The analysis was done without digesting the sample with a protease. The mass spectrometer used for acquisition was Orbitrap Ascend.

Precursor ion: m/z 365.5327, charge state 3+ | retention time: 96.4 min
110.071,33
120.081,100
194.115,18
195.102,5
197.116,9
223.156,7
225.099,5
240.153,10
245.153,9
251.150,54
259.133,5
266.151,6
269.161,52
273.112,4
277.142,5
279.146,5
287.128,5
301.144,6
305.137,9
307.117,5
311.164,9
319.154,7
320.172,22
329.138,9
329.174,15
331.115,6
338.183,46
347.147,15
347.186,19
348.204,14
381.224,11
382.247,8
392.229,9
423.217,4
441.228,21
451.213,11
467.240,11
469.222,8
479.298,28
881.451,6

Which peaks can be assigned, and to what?
110.071 -> immonium H; 120.081 -> immonium F; 223.156 -> a2+; 225.099 -> HS internal; 240.153 -> y4++; 251.150 -> b2+; 269.161 -> y2+; 320.172 -> b3-H2O+; 338.183 -> b3+; 348.204 -> PLH internal; 382.247 -> y3+; 441.228 -> a4+; 451.213 -> b4-H2O+; 469.222 -> b4+; 479.298 -> y4+

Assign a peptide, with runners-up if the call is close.
IHSMFPLHL (confidence 99%)

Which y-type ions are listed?
y2, y3 and y4.

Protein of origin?
Serine/threonine-protein phosphatase 6 regulatory ankyrin repeat subunit B (ANKRD44, Q8N8A2), residues 370 to 378.

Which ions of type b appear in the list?
b2, b3 and b4.

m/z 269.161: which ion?
Assignment for m/z 269.161: y2+, i.e. the last 2 residues (HL), charge 1+.